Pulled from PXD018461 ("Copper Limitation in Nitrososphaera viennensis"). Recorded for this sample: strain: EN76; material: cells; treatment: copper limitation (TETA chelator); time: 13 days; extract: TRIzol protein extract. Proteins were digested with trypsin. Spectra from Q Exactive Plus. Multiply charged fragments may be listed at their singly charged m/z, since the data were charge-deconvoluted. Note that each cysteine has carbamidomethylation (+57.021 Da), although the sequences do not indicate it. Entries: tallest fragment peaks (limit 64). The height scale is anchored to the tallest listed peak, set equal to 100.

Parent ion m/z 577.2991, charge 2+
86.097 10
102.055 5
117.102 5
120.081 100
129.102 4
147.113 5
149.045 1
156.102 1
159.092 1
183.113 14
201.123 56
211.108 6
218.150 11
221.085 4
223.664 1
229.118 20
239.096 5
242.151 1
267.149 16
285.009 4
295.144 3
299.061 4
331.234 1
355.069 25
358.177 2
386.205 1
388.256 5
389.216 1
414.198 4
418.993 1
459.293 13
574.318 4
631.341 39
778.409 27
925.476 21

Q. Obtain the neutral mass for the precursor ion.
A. It is 1152.584 Da, since (m/z − 1.00728) × 2 gives that value.

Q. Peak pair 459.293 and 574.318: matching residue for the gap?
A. Observed difference: 115.025. Matching residue: aspartate (D). Residue mass: 115.027.

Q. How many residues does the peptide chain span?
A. 11 residues long.

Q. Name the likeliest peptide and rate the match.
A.
- EVFFGDAGIAK [confident, 99%]

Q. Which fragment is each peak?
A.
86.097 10 Imm-L/I
102.055 5 a1
117.102 5 ?
120.081 100 Imm-F
129.102 4 y1-H2O
147.113 5 y1
149.045 1 ?
156.102 1 ?
159.092 1 ?
183.113 14 ?
201.123 56 a2
211.108 6 b2-H2O
218.150 11 y2
221.085 4 ?
223.664 1 ?
229.118 20 b2
239.096 5 ?
242.151 1 internal AGI
267.149 16 internal FF-CO
285.009 4 ?
295.144 3 internal FF
299.061 4 ?
331.234 1 y3
355.069 25 ?
358.177 2 b3-H2O
386.205 1 ?
388.256 5 y4
389.216 1 ?
414.198 4 ?
418.993 1 ?
459.293 13 y5
574.318 4 y6
631.341 39 y7
778.409 27 y8
925.476 21 y9

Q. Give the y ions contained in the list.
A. y1, y2, y3, y4, y5, y6, y7, y8 and y9.

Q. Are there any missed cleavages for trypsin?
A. None.

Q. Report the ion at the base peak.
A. The ion observed at m/z 120.081 is Imm-F. It represents the immonium ion of phenylalanine.

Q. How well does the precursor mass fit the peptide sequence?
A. The error is +1.8 ppm, given a calculated m/z of 577.2980.